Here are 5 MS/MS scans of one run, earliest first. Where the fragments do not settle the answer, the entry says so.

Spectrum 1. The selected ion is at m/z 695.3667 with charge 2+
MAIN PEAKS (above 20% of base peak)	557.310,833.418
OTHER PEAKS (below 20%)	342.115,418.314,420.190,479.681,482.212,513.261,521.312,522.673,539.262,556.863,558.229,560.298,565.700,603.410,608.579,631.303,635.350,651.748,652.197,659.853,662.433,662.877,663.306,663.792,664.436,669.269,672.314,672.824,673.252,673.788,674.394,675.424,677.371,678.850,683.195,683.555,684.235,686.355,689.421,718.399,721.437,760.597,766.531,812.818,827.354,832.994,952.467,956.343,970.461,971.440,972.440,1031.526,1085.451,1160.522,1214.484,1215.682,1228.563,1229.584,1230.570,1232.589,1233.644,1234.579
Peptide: unassigned

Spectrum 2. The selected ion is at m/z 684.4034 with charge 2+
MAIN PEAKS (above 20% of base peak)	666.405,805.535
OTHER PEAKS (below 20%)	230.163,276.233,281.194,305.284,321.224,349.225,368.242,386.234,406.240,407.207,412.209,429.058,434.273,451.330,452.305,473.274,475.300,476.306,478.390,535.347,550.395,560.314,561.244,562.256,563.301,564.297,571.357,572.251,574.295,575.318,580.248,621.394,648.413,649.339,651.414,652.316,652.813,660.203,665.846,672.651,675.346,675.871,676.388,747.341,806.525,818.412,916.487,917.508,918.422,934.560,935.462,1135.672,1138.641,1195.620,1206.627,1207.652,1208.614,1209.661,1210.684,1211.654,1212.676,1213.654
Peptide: (tmtpro)-EEPSAVK(tmtpro) (prob. 0.98)
Modified residues: a TMTpro tag on the N-terminus and a TMTpro tag on K7 | Formula: C48[13C]14H104N10[15N]4O19 | Matched intensity: 25% | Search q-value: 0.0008 | Species: Homo sapiens
Annotation:
434.273 b1
451.330 y1
550.395 y2
563.301 b2
564.297 b2 iso1
675.871 p-NH3++
805.535 y5
806.525 y5 iso1
818.412 b5
917.508 b6
934.560 y6

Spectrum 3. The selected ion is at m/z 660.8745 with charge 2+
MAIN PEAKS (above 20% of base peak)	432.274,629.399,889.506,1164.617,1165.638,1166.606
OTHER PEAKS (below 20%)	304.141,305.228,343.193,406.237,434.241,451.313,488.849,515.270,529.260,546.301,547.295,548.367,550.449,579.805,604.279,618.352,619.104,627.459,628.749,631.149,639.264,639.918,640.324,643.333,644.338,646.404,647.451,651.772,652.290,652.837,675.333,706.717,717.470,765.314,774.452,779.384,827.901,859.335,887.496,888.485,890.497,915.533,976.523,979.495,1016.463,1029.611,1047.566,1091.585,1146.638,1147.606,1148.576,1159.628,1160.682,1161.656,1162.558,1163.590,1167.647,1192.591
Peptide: (tmtpro)-ELVAGDSAVR (prob. 0.99)
Modified residues: a TMTpro tag on the N-terminus | Formula: C50[13C]7H98N14[15N]2O19 | Matched intensity: 27% | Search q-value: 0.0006 | Species: Homo sapiens
Annotation:
434.241 b1
529.260 y5-H2O
547.295 y5
646.404 b3
675.333 y7
717.470 b4
774.452 b5
887.496 y9
888.485 y9 iso1
889.506 b6
890.497 b6 iso1
976.523 b7
1047.566 b8
1146.638 b9

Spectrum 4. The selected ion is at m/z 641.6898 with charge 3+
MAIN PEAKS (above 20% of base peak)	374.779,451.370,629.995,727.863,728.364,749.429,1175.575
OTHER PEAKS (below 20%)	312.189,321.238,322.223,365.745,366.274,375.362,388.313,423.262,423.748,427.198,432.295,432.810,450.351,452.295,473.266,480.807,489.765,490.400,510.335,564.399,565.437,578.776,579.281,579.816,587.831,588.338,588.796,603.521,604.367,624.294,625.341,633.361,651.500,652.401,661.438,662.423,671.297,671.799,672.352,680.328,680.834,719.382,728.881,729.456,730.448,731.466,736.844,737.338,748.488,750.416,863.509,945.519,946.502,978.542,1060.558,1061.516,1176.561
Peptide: (tmtpro)-IDDTPVDDPSLK(tmtpro) (prob. 0.90)
Modified residues: a TMTpro tag on the N-terminus and a TMTpro tag on K12 | Formula: C72[13C]14H141N15[15N]4O29 | Matched intensity: 22% | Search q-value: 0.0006 | Species: Homo sapiens
Annotation:
365.745 y4-H2O++
423.262 y5-H2O++
423.748 y5-NH3++
489.765 y6++
564.399 y2
587.831 y8++
588.338 y8++ iso1
731.466 y4-NH3
748.488 y4
863.509 y5
945.519 b6
978.542 y6
1060.558 b7
1175.575 b8
1176.561 b8 iso1

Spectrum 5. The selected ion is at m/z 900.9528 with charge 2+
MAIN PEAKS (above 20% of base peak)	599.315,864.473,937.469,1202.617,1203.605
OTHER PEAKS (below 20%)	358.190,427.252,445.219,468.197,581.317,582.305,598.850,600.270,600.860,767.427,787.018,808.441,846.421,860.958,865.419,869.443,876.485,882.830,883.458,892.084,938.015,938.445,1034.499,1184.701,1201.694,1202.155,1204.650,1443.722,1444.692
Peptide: (tmtpro)-QLM(ox)DEPPAPGSPEL (prob. 0.90)
Modified residues: a TMTpro tag on the N-terminus and oxidation on M3 | Formula: C72[13C]7H126N16[15N]2O27S | Matched intensity: 83% | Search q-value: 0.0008 | Species: Homo sapiens
Annotation:
358.190 y3
445.219 y4
581.317 y6-H2O
599.315 y6
767.427 y8
808.441 b4
846.421 y9-H2O
864.473 y9
937.469 b5
1034.499 b6
1202.617 b8
1203.605 b8 iso1
1443.722 b11

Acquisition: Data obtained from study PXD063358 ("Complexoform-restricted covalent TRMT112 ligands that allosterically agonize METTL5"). This sample is of Homo sapiens origin. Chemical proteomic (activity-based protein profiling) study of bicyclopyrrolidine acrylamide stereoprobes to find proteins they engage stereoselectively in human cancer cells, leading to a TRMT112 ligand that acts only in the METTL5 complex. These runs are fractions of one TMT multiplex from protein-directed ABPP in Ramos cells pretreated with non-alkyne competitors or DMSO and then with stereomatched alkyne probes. Recorded for this sample: strain: Ramos; material: cells; extract: streptavidin enrichment of probe-labelled proteins (protein-directed ABPP); method: TMT multiplex, MS3, Orbitrap; multiplexed conditions: DMSO or competitors FWG-1A, FWG-1B, FWG-2A, FWG-2B (50 µM, 3 h) followed by alkyne probes FWG-3A, FWG-3B, FWG-4A, FWG-4B (10 µM, 1 h); fraction: 04. Enzyme: trypsin. These are CID spectra.